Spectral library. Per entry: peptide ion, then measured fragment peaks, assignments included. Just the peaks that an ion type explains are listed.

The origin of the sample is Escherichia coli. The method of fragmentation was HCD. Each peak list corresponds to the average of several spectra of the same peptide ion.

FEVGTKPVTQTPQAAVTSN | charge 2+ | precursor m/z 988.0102
pic 120.08 intensité 35 Imm-F
pic 133.06 intensité 79 y1
pic 189.09 intensité 38 internal TS
pic 197.13 intensité 20 internal PV
pic 201.12 intensité 26 internal VT
pic 202.08 intensité 18 y2-H2O
pic 203.07 intensité 16 y2-NH3
pic 220.09 intensité 78 y2
pic 226.12 intensité 100 internal PQ
pic 249.12 intensité 32 a2
pic 258.14 intensité 17 internal VGT
pic 277.12 intensité 97 b2
pic 297.16 intensité 83 internal PQA
pic 303.13 intensité 21 y3-H2O
pic 321.14 intensité 57 y3
pic 343.20 intensité 16 internal AAVT
pic 368.19 intensité 70 internal PQAA
pic 467.26 intensité 47 internal PQAAV
pic 491.25 intensité 21 y5
pic 516.25 intensité 23 b5-H2O
pic 634.34 intensité 21 b12-H2O 2+
pic 733.89 intensité 29 b14-H2O 2+
pic 734.39 intensité 30 b14-H2O 2+ isotope
pic 742.89 intensité 39 b14 2+
pic 743.39 intensité 39 b14 2+ isotope
pic 778.42 intensité 25 b15 2+
pic 787.39 intensité 60 y8
pic 1087.58 intensité 27 b10
pic 1188.62 intensité 100 b11
pic 1189.64 intensité 46 b11 isotope
Confidence: high